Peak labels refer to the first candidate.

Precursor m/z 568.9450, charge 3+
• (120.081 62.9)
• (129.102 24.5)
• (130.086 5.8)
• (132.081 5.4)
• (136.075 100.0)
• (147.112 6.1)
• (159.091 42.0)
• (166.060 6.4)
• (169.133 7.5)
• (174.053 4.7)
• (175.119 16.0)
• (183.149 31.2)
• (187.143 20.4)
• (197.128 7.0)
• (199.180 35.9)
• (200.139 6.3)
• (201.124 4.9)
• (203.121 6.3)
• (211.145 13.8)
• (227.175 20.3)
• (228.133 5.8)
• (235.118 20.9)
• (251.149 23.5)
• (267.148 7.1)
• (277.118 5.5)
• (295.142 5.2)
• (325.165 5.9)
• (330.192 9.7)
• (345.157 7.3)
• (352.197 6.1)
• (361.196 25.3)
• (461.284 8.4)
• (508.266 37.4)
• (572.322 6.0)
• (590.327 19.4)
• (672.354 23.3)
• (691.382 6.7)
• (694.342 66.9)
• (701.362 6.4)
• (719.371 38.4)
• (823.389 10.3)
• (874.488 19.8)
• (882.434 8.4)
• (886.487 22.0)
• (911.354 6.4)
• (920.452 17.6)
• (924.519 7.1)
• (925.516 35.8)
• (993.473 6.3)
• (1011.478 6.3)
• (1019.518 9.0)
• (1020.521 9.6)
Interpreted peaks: 175.119 = y1+; 361.196 = y2+; 508.266 = y3+; 694.342 = y4+; 823.389 = y5+; 235.118 = b2+; 461.284 = b4+; 590.327 = b5+; 719.371 = b6+; 882.434 = b7+; 1011.478 = b8+; 330.192 = b3-H2O+; 572.322 = b5-H2O+; 701.362 = b6-H2O+; 993.473 = b8-H2O+; 183.149 = int PL-CO; 199.180 = int LL-CO; 211.145 = int PL; 227.175 = int LL; 120.081 = Imm-F; 136.075 = Imm-Y; 159.091 = Imm-W
What it could be:
  HPLLEEYEWFWR (confident)
Modified residues: none; Molecular formula: C84H109N19O20; Matched intensity: 64%; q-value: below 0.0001; Observed mass: 1703.813 Da; Residues the ladder does not order: H1-P2

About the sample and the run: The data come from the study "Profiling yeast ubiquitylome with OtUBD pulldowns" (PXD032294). The sample analysed here came from Saccharomyces cerevisiae. Experimental condition: material: whole cell lysate, affinity pulldown eluate; medium: YPD; time: mid-exponential phase. Digestion: trypsin. Which instrument? Q Exactive.